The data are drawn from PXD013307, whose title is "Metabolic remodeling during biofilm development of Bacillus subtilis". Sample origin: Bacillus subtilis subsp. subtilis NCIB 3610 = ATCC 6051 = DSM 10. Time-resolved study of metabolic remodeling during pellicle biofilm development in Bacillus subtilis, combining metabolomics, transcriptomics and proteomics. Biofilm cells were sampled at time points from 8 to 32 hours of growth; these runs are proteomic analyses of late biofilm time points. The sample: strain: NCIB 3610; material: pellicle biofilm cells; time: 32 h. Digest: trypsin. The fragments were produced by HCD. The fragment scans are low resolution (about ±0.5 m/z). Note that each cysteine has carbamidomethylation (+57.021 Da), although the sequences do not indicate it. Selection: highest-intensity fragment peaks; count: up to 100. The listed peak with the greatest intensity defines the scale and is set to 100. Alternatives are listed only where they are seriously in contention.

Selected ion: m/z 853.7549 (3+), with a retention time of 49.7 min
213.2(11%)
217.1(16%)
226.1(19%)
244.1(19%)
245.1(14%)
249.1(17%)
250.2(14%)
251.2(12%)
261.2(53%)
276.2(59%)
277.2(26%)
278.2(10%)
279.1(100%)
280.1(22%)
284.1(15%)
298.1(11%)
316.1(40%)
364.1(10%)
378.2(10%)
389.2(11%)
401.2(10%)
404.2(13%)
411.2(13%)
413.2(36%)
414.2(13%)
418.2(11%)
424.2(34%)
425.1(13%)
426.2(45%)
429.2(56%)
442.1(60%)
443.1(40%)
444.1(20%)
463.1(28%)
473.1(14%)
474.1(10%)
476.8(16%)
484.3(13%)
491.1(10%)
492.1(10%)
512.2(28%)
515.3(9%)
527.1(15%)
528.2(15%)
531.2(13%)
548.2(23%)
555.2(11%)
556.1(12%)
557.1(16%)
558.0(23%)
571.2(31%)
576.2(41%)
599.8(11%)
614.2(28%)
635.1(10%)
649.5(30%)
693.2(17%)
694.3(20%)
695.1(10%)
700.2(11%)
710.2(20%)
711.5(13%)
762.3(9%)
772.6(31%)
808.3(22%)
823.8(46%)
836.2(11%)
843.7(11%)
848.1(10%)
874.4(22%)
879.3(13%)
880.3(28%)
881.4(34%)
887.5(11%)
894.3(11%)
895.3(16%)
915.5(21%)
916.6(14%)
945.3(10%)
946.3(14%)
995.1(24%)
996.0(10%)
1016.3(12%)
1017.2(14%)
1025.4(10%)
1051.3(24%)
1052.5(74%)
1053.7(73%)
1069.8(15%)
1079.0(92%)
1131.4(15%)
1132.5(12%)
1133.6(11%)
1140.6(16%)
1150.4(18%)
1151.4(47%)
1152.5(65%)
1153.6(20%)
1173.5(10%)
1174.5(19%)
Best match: not identified
Observed mass: 2558.243 Da